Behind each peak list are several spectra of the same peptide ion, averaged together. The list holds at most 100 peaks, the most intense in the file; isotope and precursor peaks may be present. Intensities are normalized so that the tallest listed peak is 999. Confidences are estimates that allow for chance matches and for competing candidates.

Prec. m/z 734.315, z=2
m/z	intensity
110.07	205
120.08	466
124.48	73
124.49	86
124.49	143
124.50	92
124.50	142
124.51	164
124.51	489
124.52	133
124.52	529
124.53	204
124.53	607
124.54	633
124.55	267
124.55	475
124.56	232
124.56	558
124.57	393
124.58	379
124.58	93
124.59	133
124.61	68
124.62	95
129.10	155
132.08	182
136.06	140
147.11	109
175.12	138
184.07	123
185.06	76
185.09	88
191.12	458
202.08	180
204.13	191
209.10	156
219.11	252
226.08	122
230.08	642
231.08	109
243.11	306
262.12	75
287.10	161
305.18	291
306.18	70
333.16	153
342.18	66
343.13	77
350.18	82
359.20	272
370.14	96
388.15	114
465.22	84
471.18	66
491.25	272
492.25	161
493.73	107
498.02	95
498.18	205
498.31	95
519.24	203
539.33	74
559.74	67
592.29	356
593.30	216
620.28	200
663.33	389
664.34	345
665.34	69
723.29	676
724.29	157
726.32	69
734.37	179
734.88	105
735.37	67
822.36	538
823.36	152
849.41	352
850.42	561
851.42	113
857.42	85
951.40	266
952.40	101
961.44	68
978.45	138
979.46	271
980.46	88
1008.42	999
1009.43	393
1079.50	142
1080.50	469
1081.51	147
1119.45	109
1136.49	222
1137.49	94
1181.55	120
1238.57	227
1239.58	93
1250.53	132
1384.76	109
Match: N[+0.9840]DGTTEWATGETGK, 90%
Molecular formula: C60H90N16O27
Monoisotopic mass: 1466.6161 Da
Intensity explained: 15%
Cleavages seen: 9 of 13
Source protein: Mating pair stabilization protein TraN (traN, P24082)
Protein positions: 77-90
Organism: Escherichia coli
Order not fixed by the main ion series: N1-T4, G10-E11
Annotation: 147.11 is y1 | 204.13 is y2 | 305.18 is y3 | 491.25 is y5 | 592.29 is y6 | 663.33 is y7 | 849.41 is y8 | 978.45 is y9 | 1079.50 is y10 | 129.10 is y1-H2O | 306.18 is y3+i | 492.25 is y5+i | 593.30 is y6+i | 664.34 is y7+i | 665.34 is y7+2i

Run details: Sample from Escherichia coli. Fragmentation was carried out by HCD.